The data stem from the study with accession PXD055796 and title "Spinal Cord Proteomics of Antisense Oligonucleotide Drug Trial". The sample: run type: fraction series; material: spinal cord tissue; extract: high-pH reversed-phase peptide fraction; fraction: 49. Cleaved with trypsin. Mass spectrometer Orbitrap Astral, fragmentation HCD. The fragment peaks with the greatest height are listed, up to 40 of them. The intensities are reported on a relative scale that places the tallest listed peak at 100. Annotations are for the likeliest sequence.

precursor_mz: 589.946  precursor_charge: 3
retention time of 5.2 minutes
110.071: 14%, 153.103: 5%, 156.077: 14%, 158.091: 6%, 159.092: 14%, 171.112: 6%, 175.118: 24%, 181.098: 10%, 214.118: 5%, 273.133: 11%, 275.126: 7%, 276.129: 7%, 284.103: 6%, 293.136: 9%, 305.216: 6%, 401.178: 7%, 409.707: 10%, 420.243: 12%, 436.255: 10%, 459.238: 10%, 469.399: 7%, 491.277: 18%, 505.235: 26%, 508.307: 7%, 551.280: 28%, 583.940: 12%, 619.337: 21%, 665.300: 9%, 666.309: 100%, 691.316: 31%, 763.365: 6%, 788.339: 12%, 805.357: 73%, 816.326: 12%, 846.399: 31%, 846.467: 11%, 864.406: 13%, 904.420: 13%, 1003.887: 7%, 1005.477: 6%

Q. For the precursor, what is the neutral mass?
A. By the relation M = (m/z − 1.00728) × 3, M is 1766.816 Da.

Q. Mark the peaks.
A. 175.12 (y1 +R) | 505.24 (y4 +SNE) | 691.32 (y5 +W) | 805.36 (y6 +N) | 904.42 (y7 +V) | 1005.48 (y8 +T) | 436.26 (b1 +(+304.21)-M) | 551.28 (b2 +D) | 666.31 (b3 +D) | 763.37 (b4 +P) | 864.41 (b5 +T) | 158.09 (y1-NH3) | 401.18 (y3-NH3) | 788.34 (y6-NH3) | 846.40 (b5-H2O) | 583.94 (p-H2O^3) | 214.12 (internal-VN) | 159.09 (imm W) | 305.22 (tag ion)

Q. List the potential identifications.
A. (+304.21)-MDDPTVNWSNER (confident)

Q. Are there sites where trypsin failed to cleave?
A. It has none.

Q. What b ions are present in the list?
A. b1, b2, b3, b4 and b5.